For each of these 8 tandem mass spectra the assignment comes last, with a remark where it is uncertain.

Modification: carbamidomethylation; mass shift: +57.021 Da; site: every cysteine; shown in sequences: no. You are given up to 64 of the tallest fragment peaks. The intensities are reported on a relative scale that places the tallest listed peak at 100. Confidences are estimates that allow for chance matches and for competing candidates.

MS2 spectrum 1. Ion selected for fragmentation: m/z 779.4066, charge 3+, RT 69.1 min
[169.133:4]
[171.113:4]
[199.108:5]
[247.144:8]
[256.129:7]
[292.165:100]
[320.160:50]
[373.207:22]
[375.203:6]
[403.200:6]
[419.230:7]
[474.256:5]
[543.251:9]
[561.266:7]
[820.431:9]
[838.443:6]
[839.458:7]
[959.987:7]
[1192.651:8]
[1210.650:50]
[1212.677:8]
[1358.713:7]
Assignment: unassigned

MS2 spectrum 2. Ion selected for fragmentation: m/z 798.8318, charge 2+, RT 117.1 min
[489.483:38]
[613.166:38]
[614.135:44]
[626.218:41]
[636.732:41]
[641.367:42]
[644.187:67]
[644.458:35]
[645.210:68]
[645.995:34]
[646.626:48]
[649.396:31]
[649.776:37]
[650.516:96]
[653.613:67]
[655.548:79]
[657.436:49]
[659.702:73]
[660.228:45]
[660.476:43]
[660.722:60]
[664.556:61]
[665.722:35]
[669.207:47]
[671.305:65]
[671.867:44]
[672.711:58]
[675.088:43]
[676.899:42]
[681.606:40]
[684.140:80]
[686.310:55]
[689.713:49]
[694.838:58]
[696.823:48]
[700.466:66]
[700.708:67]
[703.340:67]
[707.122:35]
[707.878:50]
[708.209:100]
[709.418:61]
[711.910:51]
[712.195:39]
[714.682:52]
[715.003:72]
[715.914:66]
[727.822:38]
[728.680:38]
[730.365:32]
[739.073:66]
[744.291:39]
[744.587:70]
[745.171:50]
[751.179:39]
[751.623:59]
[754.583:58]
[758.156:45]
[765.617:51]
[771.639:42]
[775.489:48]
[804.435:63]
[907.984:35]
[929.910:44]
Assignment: not identified

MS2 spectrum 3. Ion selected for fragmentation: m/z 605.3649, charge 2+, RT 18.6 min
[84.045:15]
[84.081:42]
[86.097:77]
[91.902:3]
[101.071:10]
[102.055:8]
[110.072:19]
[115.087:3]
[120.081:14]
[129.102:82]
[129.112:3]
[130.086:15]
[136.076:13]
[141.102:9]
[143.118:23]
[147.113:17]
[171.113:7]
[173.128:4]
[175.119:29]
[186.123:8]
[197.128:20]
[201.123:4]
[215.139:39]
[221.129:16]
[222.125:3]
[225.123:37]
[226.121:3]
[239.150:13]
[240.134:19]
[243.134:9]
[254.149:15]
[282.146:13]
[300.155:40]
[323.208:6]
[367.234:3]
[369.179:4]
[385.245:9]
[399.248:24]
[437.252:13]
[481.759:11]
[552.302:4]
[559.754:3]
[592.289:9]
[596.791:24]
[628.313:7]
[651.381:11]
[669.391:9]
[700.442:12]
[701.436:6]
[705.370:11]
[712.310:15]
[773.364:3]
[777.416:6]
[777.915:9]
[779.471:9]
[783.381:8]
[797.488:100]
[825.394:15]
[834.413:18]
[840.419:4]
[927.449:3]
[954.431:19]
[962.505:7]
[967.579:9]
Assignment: ELGLPPKQTVK (prob. 0.80); or none of these (prob. 0.20)
Fragment annotation: imm. E-H2O = 84.045 | imm. K-NH3 = 84.081 | imm. L/I = 86.097 | imm. Q = 101.071 | a1 = 102.055 | y1-H2O = 129.102 | y1-NH3 = 130.086 | y1 = 147.113 | a2 = 215.139 | b2-H2O = 225.123 | b2 = 243.134 | b3-H2O = 282.146 | b3 = 300.155 | int PPK = 323.208 | y7++ = 399.248 | int PPKQTV = 651.381 | y7-H2O = 779.471 | y7 = 797.488

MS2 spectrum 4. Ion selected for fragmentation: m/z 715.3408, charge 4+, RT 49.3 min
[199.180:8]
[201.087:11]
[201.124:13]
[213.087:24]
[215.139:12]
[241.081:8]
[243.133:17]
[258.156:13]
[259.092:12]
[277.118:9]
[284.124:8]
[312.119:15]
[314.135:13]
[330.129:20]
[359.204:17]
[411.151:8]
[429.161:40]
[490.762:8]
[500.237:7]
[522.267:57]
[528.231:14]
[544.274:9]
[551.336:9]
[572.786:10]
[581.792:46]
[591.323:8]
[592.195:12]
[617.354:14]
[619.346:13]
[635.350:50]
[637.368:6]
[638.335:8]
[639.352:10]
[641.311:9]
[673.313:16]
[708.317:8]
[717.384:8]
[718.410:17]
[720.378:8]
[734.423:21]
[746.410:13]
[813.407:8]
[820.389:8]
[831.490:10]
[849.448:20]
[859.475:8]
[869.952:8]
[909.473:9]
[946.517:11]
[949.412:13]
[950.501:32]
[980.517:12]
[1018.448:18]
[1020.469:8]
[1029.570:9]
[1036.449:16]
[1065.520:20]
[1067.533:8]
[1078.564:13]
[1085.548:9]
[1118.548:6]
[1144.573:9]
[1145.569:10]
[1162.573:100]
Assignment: no confident match

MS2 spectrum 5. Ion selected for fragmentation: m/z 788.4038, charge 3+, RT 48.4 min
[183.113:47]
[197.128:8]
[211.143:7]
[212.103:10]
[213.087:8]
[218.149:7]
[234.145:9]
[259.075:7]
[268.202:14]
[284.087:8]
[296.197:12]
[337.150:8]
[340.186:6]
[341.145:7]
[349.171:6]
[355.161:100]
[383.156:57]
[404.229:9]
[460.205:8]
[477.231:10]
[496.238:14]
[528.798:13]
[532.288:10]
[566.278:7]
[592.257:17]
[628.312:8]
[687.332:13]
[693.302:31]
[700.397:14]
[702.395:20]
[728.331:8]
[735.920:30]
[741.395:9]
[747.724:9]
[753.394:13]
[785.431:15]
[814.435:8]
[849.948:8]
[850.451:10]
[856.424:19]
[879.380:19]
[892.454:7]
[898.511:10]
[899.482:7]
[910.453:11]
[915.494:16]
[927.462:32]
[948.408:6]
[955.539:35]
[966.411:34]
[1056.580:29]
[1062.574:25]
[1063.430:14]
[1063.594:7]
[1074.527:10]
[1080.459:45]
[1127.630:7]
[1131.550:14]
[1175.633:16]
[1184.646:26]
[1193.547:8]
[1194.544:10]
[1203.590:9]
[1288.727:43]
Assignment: no confident match

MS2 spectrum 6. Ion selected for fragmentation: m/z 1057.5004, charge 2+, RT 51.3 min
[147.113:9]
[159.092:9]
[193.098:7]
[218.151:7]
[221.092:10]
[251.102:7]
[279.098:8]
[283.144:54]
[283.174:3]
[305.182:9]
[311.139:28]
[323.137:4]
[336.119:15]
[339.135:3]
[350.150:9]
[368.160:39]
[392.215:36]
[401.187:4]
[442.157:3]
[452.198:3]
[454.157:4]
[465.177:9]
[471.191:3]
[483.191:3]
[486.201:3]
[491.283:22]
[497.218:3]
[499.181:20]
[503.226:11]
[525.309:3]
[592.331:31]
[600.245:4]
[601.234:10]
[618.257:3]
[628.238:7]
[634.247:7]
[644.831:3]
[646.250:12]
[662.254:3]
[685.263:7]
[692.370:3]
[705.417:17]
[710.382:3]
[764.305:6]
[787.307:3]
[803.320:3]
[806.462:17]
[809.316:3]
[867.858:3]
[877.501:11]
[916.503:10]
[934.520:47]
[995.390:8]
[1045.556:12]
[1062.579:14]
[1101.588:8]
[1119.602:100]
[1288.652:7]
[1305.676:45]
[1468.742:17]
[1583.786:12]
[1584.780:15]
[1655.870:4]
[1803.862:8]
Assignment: none found

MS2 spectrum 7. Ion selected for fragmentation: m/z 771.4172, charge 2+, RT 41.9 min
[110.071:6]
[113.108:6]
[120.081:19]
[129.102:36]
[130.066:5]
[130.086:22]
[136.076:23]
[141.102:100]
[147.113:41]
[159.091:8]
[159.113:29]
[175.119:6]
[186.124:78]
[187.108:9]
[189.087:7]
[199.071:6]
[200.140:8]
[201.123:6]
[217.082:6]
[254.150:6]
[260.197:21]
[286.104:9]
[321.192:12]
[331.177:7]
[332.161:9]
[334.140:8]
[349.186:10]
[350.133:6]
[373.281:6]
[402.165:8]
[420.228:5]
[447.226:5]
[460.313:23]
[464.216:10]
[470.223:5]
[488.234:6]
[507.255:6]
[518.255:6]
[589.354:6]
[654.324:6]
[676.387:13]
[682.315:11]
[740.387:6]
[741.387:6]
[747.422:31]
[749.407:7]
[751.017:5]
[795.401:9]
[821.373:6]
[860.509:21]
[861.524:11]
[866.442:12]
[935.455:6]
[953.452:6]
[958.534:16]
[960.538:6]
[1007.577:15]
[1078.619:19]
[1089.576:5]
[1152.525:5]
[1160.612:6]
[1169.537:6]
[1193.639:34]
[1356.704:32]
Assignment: ITSADGHIESSALLK (prob. 0.80); or none of these (prob. 0.20)
Fragment annotation: imm. H = 110.071 | y1-H2O = 129.102 | y1-NH3 = 130.086 | y1 = 147.113 | y2 = 260.197 | y3 = 373.281 | b5-H2O = 470.223 | b5 = 488.234 | a7 = 654.324 | b7 = 682.315 | y7 = 747.422 | b8 = 795.401 | y8 = 860.509 | b12 = 1169.537

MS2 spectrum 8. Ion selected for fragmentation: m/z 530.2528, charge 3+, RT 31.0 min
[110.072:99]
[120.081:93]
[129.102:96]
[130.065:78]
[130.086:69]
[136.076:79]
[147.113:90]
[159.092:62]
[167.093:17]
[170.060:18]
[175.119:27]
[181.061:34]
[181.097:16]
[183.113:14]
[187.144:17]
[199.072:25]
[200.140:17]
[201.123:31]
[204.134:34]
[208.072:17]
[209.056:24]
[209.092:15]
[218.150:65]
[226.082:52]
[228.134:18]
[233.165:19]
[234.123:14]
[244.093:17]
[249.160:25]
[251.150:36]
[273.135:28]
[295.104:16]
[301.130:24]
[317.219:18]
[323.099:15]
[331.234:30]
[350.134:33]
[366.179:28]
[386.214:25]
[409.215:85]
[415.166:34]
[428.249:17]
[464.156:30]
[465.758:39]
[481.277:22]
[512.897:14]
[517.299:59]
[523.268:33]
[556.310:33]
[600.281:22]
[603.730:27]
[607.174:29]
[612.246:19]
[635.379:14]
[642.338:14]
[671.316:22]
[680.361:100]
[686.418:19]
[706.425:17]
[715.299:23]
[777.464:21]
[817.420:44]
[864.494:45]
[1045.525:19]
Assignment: no reliable match

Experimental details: Species: Homo sapiens. The protein sample was treated with trypsin for digestion. Spectra were acquired by HCD fragmentation; the instrument was Q Exactive HF.